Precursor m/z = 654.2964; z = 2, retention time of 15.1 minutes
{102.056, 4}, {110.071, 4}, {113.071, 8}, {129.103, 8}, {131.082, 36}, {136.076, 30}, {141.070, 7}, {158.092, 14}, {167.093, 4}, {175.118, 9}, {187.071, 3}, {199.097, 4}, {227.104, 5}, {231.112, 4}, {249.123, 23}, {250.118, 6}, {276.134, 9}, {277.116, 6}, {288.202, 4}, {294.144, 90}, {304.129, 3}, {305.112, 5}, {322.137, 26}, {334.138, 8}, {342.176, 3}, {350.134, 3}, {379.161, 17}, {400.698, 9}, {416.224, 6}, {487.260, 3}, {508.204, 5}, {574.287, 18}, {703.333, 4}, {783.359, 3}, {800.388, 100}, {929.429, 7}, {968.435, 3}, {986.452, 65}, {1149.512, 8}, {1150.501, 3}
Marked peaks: {"175.118": "y1", "416.224": "y4", "487.260": "y5", "574.287": "y6", "703.333": "y7", "800.388": "y8", "400.698": "y8++", "929.429": "y9", "986.452": "y10", "1149.512": "y11", "322.137": "b2", "379.161": "b3", "508.204": "b4", "158.092": "y1-NH3", "342.176": "y3-NH3", "783.359": "y8-NH3", "968.435": "y10-H2O", "304.129": "b2-H2O", "131.082": "a1", "294.144": "a2", "187.071": "int. GE", "227.104": "int. EP", "350.134": "int. YGE", "102.056": "imm(E)", "136.076": "imm(Y)"}
Hits:
  (cam)-TYGEPESAGPSR, 0.75
Measured neutral mass: 1306.578 Da

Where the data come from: Taxonomy: Homo sapiens. Sample conditions: strain: U2OS; material: cells; genotype: stable expression of 3xFlag-tagged C3orf33; treatment: anti-Flag affinity purification; medium: DMEM high glucose with 10% FBS; extract: anti-Flag bead eluate (3xFlag peptide competition). Peptides were produced with trypsin as the protease. Instrument for these spectra: Q Exactive.